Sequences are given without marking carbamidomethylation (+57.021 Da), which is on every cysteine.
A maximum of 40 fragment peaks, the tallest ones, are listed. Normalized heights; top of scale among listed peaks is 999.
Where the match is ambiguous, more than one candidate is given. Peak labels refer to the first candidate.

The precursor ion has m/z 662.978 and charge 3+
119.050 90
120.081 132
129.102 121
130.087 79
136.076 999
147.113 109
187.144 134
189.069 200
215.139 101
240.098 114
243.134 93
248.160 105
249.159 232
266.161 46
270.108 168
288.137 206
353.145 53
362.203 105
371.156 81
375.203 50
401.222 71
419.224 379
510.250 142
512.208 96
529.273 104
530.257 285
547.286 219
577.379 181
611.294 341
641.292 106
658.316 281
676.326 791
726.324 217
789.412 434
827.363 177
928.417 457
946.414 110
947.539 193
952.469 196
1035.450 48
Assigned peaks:
120.081  imm F
129.102  y1-H2O+
130.087  y1-NH3+
136.076  imm Y
147.113  y1+
189.069  b2+
215.139  int. IE-CO
243.134  int. IE
248.160  y2+
288.137  b3+
362.203  y3+
375.203  int. GVFA
419.224  y4+
529.273  y5-H2O+
530.257  y5-NH3+
547.286  y5+
658.316  y6-H2O+
676.326  y6+
789.412  y7+
946.414  b10-H2O+
952.469  y8+
1035.450  b11+
Candidate: MGVFAQADGSAYIEQGNTK
How sure: near certain, 99%
Alternatives: none
Modified residues: none; Cleavages seen: 10 of 18; Measured neutral mass: 1985.912 Da
Likely co-fragmented peptide: KHLVVPGDTITTDTGFMR, charge 3, m/z 663.35; its peaks: b2+ 266.161, y4+ 510.250, b5+ 577.379, y5+ 611.294, y6+ 726.324, y8+ 928.417

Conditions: The sample was sourced from Homo sapiens. Cleavage enzyme: trypsin. The peptide ions were fragmented by HCD.